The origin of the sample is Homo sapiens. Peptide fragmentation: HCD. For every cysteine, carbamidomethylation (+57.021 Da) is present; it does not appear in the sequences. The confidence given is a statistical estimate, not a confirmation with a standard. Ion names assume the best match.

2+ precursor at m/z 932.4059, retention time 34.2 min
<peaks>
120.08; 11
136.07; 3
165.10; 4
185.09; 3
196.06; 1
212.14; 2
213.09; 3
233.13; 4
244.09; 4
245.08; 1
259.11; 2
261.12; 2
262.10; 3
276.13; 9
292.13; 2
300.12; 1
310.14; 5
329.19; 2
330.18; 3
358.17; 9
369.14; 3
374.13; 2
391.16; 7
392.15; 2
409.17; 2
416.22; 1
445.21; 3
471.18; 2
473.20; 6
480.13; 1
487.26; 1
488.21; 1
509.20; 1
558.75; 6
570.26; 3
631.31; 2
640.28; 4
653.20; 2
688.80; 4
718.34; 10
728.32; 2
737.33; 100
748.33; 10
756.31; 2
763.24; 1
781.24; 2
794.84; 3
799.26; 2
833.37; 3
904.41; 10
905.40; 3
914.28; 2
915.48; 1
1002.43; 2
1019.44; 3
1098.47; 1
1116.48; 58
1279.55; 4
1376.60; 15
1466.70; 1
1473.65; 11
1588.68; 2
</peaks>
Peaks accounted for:
737.33,y(15)++
1116.48,y(12)
1376.60,y(14)
120.08,immonium F
1473.65,y(15)
718.34,y(8)
904.41,y(10)
748.33,b(6)
276.13,b(2)
358.17,internal-PPY
391.16,b(3)
473.20,internal-DPPY
558.75,y(12)++
310.14,internal-DPP
1279.55,y(13)
688.80,y(14)++
244.09,internal-QD
233.13,internal-PY-CO
640.28,y(13)++
833.37,y(9)
185.09,internal-DP-CO
570.26,internal-PPYPD
1019.44,y(11)
213.09,internal-DP
136.07,immonium Y
794.84,y(16)++
259.11,b(2)-NH3
374.13,b(3)-NH3
631.31,y(7)
471.18,b(4)-NH3
261.12,internal-PY
728.32,y(15)-H2O++
329.19,y(3)
1588.68,y(16)
1098.47,y(12)-H2O
488.21,b(4)
416.22,y(4)
487.26,y(5)
Top hit: FQDPPYPDADSGSASGPR, almost certain, 99%
Mods: none
Elemental formula: C80H114N22O30
Calculated mass: 1862.8071 Da
Precursor error: -5.3 ppm
Cleavages seen: 13 of 17
Protein: Interleukin-12 receptor subunit beta-1 (IL12RB1, P42701)
Position in protein: 31-48
Protein's organism: Homo sapiens
Neutral mass: 1862.797 Da